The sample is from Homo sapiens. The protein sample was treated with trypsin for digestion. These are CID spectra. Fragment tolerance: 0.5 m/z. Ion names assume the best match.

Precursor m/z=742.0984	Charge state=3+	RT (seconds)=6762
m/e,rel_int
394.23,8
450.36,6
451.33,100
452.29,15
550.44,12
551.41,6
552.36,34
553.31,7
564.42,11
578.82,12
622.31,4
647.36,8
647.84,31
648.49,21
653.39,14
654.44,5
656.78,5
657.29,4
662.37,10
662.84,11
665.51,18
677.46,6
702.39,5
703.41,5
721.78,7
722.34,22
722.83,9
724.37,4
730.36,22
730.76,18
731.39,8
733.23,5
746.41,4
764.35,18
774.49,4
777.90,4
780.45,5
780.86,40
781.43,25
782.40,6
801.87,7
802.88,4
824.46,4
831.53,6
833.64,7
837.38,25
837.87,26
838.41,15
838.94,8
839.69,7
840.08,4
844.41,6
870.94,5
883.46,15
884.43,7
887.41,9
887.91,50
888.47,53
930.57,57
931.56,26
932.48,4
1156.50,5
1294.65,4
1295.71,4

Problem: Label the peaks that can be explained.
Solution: 451.33 [y1], 452.29 [y1 isotope], 550.44 [y2], 551.41 [y2 isotope], 578.82 [b9++], 647.84 [y9++], 653.39 [y3], 654.44 [y3 isotope], 662.37 [b11-H2O++], 703.41 [b4], 722.34 [b12++], 764.35 [y4-H2O], 774.49 [b5], 831.53 [b6], 837.87 [b14++], 883.46 [y5], 884.43 [y5 isotope], 887.91 [b15++], 930.57 [b7], 931.56 [b7 isotope], 1294.65 [y9], 1295.71 [y9 isotope]

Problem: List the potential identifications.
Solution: (tmtpro)-AITIAGVPQSVTECVK(tmtpro), near certain, 99%

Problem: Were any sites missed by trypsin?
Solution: No site was missed.

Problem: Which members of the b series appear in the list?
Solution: b4, b5, b6, b7, b9, b12, b14 and b15.

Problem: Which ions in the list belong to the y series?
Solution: y1, y2, y3, y5 and y9.

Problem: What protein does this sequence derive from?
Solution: Poly(rC)-binding protein 1 (PCBP1, Q15365), residues 145 to 160.